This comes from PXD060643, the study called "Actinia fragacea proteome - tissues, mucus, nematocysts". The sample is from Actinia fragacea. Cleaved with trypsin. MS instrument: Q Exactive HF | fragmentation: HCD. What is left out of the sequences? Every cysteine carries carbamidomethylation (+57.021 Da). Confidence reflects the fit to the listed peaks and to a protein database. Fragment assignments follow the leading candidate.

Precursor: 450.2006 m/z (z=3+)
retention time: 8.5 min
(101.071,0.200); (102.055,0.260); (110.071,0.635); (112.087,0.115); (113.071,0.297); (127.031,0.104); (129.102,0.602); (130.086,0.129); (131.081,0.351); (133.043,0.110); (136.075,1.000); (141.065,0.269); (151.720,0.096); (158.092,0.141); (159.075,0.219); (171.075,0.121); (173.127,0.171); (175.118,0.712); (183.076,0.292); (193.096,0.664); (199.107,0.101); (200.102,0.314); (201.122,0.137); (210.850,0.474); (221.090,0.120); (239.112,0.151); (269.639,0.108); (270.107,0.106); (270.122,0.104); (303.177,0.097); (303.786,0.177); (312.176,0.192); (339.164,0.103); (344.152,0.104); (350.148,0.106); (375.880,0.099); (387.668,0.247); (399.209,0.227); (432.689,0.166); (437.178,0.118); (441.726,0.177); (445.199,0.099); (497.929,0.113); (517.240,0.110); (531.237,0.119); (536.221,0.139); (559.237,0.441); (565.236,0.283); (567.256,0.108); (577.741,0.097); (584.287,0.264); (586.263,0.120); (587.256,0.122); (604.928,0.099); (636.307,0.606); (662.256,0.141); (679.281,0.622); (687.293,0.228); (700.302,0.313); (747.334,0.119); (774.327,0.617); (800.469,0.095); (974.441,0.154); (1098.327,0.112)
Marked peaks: 175.118 (y1) | 312.176 (y2) | 399.209 (y3) | 559.237 (y4) | 687.293 (y5) | 344.152 (y5^2) | 774.327 (y6) | 387.668 (y6^2) | 974.441 (y8) | 531.237 (y9^2) | 159.075 (b2) | 158.092 (y1-17) | 141.065 (b2-18) | 270.107 (b3-18) | 131.081 (a2) | 101.071 (imm Q) | 102.055 (imm E) | 110.071 (imm H) | 112.087 (imm R-17) | 133.043 (imm C(cam))
Ranked matches:
  GTESSLSQCSHR	very strong
Mods: only the fixed ones; Molecular formula: C51H85N19O22S; Share of listed intensity explained: 36%; From protein: Deleted in malignant brain tumors 1 protein-like (LOC116288476, A0A6P8H6L4); Precursor neutral mass: 1347.580 Da; Order not shown by the fragments: G1-T2, S5-L6